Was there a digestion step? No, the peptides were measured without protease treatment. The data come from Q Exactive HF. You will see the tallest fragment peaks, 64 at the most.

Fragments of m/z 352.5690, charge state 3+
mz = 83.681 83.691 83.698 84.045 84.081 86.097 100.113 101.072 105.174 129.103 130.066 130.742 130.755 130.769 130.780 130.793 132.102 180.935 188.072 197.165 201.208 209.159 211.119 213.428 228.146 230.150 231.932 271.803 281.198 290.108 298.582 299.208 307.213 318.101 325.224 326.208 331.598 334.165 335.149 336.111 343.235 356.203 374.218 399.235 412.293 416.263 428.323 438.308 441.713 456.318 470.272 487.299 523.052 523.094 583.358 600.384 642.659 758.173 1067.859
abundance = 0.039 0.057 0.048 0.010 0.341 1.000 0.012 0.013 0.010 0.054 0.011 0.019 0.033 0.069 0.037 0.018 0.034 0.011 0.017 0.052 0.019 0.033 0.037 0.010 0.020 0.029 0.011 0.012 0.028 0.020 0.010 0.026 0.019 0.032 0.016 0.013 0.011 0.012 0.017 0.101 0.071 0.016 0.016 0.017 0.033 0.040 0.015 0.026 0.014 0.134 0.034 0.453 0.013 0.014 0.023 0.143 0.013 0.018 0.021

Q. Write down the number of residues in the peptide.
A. 9 residues long.

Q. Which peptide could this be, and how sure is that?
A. KTLLLARQL (prob. 0.99)

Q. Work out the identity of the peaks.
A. 132.102 is y1+, 416.263 is y3+, 487.299 is y4+, 600.384 is y5+, 230.150 is b2+, 343.235 is b3+, 456.318 is b4+, 399.235 is y3-NH3+, 470.272 is y4-NH3+, 583.358 is y5-NH3+, 325.224 is b3-H2O+, 326.208 is b3-NH3+, 438.308 is b4-H2O+, 428.323 is a4+, 228.146 is int AR, 356.203 is int ARQ, 84.045 is imm. Q-NH3, 84.081 is imm. K-NH3, 86.097 is imm. L/I, 101.072 is imm. Q